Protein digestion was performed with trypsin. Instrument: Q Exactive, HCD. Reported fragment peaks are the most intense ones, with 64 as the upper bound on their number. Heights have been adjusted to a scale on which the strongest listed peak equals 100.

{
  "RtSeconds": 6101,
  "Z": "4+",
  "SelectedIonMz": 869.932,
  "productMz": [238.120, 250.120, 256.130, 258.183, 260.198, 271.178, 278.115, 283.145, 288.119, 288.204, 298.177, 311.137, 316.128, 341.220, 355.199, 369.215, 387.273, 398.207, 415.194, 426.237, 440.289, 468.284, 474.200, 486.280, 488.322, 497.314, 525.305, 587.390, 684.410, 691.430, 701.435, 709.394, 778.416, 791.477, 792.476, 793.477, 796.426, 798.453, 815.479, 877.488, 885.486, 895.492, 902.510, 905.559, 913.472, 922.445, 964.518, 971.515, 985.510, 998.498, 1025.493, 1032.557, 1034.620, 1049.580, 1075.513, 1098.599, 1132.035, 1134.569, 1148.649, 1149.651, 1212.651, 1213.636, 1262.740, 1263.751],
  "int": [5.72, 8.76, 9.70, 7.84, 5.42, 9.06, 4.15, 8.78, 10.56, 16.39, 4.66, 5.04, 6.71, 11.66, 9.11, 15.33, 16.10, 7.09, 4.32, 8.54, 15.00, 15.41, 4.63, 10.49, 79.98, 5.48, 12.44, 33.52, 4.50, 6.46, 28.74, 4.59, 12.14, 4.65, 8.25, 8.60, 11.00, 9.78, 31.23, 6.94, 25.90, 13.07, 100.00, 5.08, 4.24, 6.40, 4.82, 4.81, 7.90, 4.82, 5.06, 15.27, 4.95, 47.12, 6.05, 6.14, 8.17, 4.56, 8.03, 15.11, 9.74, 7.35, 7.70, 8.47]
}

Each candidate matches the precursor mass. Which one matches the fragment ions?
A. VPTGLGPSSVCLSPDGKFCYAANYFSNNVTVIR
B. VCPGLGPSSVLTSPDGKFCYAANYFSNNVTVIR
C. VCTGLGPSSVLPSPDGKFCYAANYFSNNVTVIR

A, VPTGLGPSSVCLSPDGKFCYAANYFSNNVTVIR.

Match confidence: confident
Annotated peaks:
m/z 288.204: y2+
m/z 387.273: y3+
m/z 488.322: y4+
m/z 587.390: y5+
m/z 701.435: y6+
m/z 815.479: y7+
m/z 902.510: y8+
m/z 1049.580: y9+
m/z 1212.651: y10+
m/z 298.177: b3+
m/z 355.199: b4+
m/z 468.284: b5+
m/z 525.305: b6+
m/z 709.394: b8+
m/z 796.426: b9+
m/z 895.492: b10+
m/z 998.498: b11+
m/z 271.178: y2-NH3+
m/z 684.410: y6-NH3+
m/z 798.453: y7-NH3+
m/z 885.486: y8-NH3+
m/z 1032.557: y9-NH3+
m/z 1025.493: y18-NH3++
m/z 778.416: b9-H2O+
m/z 877.488: b10-H2O+
m/z 440.289: a5+
m/z 497.314: a6+
m/z 238.120: int PTG-H2O
m/z 250.120: int NY-CO
m/z 256.130: int PTG
m/z 278.115: int NY
m/z 316.128: int SNN
m/z 369.215: int PTGL
m/z 398.207: int PDGK
m/z 415.194: int SNNV
m/z 426.237: int PTGLG